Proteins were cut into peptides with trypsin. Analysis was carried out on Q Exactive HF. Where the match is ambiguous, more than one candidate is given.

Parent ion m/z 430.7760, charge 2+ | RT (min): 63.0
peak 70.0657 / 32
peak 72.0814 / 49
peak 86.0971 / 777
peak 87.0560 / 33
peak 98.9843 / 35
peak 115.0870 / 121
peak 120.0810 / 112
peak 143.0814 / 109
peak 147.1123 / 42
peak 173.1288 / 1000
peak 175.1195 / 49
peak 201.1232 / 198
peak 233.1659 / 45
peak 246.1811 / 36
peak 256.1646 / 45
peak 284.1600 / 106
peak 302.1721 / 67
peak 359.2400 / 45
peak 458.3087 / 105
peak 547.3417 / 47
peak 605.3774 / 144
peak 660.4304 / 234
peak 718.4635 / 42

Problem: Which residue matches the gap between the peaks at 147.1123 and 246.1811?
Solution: Observed difference: 99.0688. Matching residue: valine (V). Residue mass: 99.0684.

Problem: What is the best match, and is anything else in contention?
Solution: SILSTLVK (confident, 98%)

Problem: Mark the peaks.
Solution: {"y1": 147.1123, "y2": 246.1811, "y5": 547.3417, "y6": 660.4304, "b2": 201.1232, "a2": 173.1288, "LST-H2O internal": 284.1600, "LST internal": 302.1721, "Imm-V": 72.0814, "Imm-L/I": 86.0971}
Further peaks fit a co-eluting peptide: AALFVALR [z=2] - b2 143.0814, y1 175.1195, b3 256.1646, y3 359.2400, y4 458.3087, y5 605.3774, y6 718.4635